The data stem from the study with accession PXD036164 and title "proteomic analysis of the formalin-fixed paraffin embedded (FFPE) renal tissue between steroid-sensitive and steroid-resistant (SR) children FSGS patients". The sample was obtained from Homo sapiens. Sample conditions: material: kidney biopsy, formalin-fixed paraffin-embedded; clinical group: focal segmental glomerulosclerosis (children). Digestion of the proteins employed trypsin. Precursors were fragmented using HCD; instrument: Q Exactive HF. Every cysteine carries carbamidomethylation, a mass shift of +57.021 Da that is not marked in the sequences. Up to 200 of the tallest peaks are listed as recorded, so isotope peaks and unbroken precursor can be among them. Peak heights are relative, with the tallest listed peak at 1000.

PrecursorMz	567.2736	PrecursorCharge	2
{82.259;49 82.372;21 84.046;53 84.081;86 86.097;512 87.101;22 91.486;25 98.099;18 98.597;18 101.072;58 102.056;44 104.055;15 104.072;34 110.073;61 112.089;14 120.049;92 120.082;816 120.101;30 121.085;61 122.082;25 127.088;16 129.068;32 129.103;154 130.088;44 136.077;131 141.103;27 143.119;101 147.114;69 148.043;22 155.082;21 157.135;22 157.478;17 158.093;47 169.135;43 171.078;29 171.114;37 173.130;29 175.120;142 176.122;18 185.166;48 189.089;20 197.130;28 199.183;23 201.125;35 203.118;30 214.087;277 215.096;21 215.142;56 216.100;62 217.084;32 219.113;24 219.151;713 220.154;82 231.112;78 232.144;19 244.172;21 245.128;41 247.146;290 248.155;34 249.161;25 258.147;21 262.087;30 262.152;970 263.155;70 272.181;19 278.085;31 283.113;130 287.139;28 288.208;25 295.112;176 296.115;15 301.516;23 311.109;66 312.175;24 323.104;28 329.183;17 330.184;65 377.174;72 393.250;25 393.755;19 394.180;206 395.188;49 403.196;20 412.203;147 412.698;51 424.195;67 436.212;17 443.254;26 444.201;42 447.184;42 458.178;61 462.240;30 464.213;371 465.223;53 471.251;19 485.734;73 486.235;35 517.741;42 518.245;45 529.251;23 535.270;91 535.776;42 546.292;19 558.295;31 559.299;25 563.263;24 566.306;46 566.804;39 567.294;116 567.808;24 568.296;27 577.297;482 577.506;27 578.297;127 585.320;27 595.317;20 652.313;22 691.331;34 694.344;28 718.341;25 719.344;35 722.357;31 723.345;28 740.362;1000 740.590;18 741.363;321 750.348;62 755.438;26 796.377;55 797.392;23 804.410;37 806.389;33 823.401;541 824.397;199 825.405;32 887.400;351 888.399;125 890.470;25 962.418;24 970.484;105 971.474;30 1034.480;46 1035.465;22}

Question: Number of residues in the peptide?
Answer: It contains 9 residues.

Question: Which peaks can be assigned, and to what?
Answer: 86.097 is L/I immonium, 87.101 is L/I immonium isotope, 104.055 is M immonium, 112.089 is R-NH3 immonium, 120.082 is F immonium, 121.085 is F immonium isotope, 136.077 is Y immonium, 158.093 is y1-NH3, 173.130 is int(LS-CO), 175.120 is y1, 176.122 is y1 isotope, 201.125 is int(LS), 219.151 is a2, 220.154 is a2 isotope, 245.128 is y2-NH3, 247.146 is b2, 262.152 is y2, 263.155 is y2 isotope, 283.113 is int(M[Oxidation]Y-CO), 295.112 is int(FM[Oxidation]), 296.115 is int(FM[Oxidation]) isotope, 311.109 is int(M[Oxidation]Y), 330.184 is b3-CH4SO, 377.174 is y3, 394.180 is b3, 412.203 is y7-CH4SO^2+, 424.195 is int(M[Oxidation]YL), 444.201 is y7^2+, 447.184 is y4-NH3, 458.178 is int(FM[Oxidation]Y), 464.213 is y4, 485.734 is y8-CH4SO^2+, 486.235 is y8-CH4SO^2+ isotope, 517.741 is y8^2+, 518.245 is y8^2+ isotope, 535.270 is p-CH4SO^2+, 535.776 is p-CH4SO^2+ isotope, 577.297 is y5, 578.297 is y5 isotope, 652.313 is b5-H2O, 722.357 is y6-H2O, 723.345 is y6-NH3, 740.362 is y6, 741.363 is y6 isotope, 823.401 is y7-CH4SO, 824.397 is y7-CH4SO isotope, 825.405 is y7-CH4SO 2nd isotope, 887.400 is y7, 888.399 is y7 isotope, 1034.480 is y8

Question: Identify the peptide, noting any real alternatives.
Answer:
1) VFM[Oxidation]YLSDSR: very strong

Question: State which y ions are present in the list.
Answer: y1, y2, y3, y4, y5, y6, y7 and y8.

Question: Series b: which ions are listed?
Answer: b2 and b3.